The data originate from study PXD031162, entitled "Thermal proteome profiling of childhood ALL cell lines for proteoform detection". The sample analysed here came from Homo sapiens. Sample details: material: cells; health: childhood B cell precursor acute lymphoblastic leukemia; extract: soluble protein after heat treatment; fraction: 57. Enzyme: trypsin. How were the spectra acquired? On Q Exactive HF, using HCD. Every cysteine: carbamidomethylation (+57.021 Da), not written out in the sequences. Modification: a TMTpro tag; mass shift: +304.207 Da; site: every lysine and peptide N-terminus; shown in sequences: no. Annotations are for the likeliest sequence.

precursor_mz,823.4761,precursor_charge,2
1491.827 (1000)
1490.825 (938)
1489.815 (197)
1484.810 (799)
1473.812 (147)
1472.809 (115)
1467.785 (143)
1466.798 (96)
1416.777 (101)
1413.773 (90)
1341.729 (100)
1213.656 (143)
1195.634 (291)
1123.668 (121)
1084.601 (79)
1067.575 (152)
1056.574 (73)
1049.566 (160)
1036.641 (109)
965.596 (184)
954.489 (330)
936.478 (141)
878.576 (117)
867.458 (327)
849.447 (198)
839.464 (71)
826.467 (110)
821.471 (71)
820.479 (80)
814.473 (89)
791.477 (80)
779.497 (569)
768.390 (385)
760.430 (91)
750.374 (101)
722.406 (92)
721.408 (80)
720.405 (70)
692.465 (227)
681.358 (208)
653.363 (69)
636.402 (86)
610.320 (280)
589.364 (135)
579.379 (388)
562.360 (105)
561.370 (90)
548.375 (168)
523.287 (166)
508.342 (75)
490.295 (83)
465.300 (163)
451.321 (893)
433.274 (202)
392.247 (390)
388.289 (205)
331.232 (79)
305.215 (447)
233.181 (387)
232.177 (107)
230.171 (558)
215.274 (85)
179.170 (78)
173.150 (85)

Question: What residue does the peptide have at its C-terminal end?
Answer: Lysine (K).

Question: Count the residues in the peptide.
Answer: The peptide is 10 residues long.

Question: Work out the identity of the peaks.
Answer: y1 451.321, y4 779.497, tag ion 305.215, b1 392.247, y2 579.379, b5 768.390, b7 954.489, b6 867.458, b9 1195.634, b3 610.320, y3 692.465, b4 681.358, b6-H2O 849.447, y6 965.596, b2 523.287, b8-H2O 1049.566, b8 1067.575, b7-H2O 936.478, y8 1123.668, y7 1036.641, b5-H2O 750.374, y2-H2O 561.370, p-H2O++ 814.473, a6 839.464, a4 653.363

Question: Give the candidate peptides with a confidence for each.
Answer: SMSASVSLQK
P(correct): 0.99
Alternatives: none in contention

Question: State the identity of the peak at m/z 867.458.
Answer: The ion observed at m/z 867.458 is b6. It represents the first 6 residues (SMSASV), charge 1+.

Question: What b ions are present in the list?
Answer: b1, b2, b3, b4, b5, b6, b7, b8 and b9.

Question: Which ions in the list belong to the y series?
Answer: y1, y2, y3, y4, y6, y7 and y8.